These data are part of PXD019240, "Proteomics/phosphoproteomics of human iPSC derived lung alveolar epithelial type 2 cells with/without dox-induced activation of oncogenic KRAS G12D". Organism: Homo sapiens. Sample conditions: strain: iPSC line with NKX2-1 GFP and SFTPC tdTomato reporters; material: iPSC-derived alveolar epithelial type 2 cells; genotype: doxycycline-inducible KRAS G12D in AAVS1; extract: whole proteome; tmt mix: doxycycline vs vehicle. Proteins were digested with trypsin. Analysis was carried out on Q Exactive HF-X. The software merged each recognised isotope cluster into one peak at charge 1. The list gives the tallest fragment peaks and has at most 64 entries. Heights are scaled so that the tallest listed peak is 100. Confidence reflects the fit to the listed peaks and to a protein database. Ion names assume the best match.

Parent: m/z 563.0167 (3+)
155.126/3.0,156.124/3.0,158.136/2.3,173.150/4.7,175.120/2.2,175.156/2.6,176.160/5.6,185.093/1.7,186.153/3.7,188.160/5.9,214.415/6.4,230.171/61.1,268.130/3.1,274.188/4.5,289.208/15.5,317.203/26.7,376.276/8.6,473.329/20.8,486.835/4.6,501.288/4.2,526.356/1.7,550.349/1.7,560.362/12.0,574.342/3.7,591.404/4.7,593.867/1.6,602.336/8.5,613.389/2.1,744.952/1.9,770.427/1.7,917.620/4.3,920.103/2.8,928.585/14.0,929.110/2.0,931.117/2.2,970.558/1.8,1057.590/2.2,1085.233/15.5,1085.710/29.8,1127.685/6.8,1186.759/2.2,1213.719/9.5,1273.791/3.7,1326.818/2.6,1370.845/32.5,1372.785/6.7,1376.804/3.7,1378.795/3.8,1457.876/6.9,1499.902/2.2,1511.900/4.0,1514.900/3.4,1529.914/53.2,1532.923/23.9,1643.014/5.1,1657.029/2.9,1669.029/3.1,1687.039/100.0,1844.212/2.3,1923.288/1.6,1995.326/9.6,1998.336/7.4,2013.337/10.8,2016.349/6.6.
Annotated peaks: {"376.276": "y1+ +K[+229.1629]", "473.329": "y2+ +P", "560.362": "y3+ +S", "917.620": "y4+ +K[+229.1629]", "1085.710": "y6+ +PA", "1186.759": "y7+ +T", "1273.791": "y8+ +S", "1370.845": "y9+ +P", "317.203": "b1+ +[+229.1629]-S", "501.288": "b3+ +PS", "602.336": "b4+ +T", "770.427": "b6+ +PA", "1127.685": "b7+ +K[+229.1629]", "289.208": "a1+", "574.342": "a4+", "1687.039": "precursor+", "526.356": "int PAK[+229.1629]", "613.389": "int PAK[+229.1629]S", "230.171": "whole tag"}
Proposed peptide: [+229.1629]-SPSTPAK[+229.1629]SPK[+229.1629] (prob. 99%)
Modified residues: a TMT 6/10/11-plex tag on the N-terminus, a TMT 6/10/11-plex tag on K7 and a TMT 6/10/11-plex tag on K10
Precursor error: -0.1 ppm
Protein: Myb-binding protein 1A (MYBBP1A, Q9BQG0)
Organism: Homo sapiens
Neutral mass: 1686.028 Da